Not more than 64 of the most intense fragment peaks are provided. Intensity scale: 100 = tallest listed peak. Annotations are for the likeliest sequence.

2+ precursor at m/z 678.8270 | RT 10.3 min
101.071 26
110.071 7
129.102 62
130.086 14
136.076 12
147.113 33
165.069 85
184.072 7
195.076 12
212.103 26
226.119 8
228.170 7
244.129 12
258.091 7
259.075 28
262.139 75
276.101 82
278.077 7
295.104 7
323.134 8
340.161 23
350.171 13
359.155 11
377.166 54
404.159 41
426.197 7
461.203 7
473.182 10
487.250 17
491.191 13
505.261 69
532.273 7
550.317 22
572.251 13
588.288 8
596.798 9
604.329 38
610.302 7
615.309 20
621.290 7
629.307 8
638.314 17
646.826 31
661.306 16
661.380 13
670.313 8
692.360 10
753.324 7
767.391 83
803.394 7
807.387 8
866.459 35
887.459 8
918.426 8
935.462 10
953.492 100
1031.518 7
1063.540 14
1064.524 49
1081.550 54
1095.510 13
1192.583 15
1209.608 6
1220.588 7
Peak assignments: 147.113 (y1); 262.139 (y2); 377.166 (y3); 505.261 (y4); 604.329 (y5); 767.391 (y6); 866.459 (y7); 953.492 (y8); 1081.550 (y9); 1209.608 (y10); 276.101 (b2); 404.159 (b3); 491.191 (b4); 753.324 (b6); 1095.510 (b9); 129.102 (y1-H2O); 130.086 (y1-NH3); 244.129 (y2-H2O); 359.155 (y3-H2O); 487.250 (y4-H2O); 1063.540 (y9-H2O); 1064.524 (y9-NH3); 532.273 (y9-H2O++); 1192.583 (y10-NH3); 596.798 (y10-NH3++); 212.103 (b2-CH4SO); 258.091 (b2-H2O); 259.075 (b2-NH3); 340.161 (b3-CH4SO); 473.182 (b4-H2O); 572.251 (b5-H2O); 1031.518 (b9-CH4SO); 646.826 (prec-CH4SO++); 670.313 (prec-NH3++); 228.170 (internal-VK); 350.171 (internal-SVY); 101.071 (immonium Q); 136.076 (immonium Y)
Likeliest peptide: M(ox)QQSVYVKDDK
Confidence: 99%
PTMs: oxidation on M1
Theoretical neutral mass: 1355.6391 Da
Error: +0.2 ppm
Intensity explained: 77%
Bond coverage: 10 of 10
Taxon: Homo sapiens
Measured neutral mass: 1355.639 Da
Residues the ladder does not order: none

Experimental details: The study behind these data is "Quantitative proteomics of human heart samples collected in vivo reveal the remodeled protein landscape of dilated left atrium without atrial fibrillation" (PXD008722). In terms of species, the sample is from Homo sapiens. Experimental condition: material: right atrium biopsy; clinical group: mitral valve regurgitation; fraction: 6. The enzyme used for digestion was trypsin. Instrument: Q Exactive (fragmentation by HCD).